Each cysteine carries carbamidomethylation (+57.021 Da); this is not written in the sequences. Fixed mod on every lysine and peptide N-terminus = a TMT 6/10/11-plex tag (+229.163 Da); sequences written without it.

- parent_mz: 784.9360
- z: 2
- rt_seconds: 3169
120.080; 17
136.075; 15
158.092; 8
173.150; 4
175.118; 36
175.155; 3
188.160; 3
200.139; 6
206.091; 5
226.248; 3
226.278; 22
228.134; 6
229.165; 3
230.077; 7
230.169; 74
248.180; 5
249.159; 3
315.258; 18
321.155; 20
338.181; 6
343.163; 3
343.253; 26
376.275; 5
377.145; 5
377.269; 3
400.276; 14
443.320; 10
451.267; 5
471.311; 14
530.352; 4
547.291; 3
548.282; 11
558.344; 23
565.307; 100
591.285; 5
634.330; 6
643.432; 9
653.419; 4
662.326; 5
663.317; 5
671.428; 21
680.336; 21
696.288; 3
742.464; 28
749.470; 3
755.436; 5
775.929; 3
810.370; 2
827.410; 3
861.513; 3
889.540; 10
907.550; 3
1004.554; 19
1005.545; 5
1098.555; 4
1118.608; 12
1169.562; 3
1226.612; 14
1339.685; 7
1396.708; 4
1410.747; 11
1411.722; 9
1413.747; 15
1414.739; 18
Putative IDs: {"LGASLAFN(+0.98)NIYR": "firm, 99%"}
Formula: C69[13C]4H114N17[15N]O20; Calculated monoisotopic mass: 1567.8561 Da; Precursor mass error: +0.8 ppm; Intensity explained: 77%; Bond coverage: 11 of 11; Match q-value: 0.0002; Source protein: DNA-dependent protein kinase catalytic subunit (PRKDC, P78527); Observed mass: 1567.857 Da
Peak identities: 120.08 is Imm-F, 136.08 is Imm-Y, 158.09 is y1-NH3, 175.12 is y1, 200.14 is internal-NI-CO, 228.13 is internal-NI, 230.08 is internal-N(+0.98)N, 230.17 is whole tag, 315.26 is a1, 321.16 is y2-NH3, 338.18 is y2, 343.16 is internal-N(+0.98)NI, 343.25 is b1, 377.15 is internal-FN(+0.98)N, 400.28 is b2, 443.32 is a3, 451.27 is y3, 471.31 is b3, 530.35 is a4, 548.28 is y4-NH3, 558.34 is b4, 565.31 is y4, 643.43 is a5, 653.42 is b5-H2O, 671.43 is b5, 680.34 is y5, 742.46 is b6, 775.93 is prec-H2O²⁺, 810.37 is y6-NH3, 827.41 is y6, 889.54 is b7, 1004.55 is b8, 1098.56 is y9, 1118.61 is b9, 1226.61 is y11

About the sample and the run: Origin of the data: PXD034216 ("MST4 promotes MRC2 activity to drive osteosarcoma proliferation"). Source organism: Homo sapiens. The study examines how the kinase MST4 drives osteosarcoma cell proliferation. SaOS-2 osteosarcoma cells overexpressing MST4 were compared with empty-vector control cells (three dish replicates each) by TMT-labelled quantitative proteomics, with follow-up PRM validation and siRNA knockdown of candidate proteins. Experimental condition: strain: SaOS-2; material: osteosarcoma cells; tmt mix: MST4 overexpression and empty vector control, three replicates each. enzyme=trypsin. Peptides were fragmented with HCD and the spectra were recorded on Orbitrap Fusion.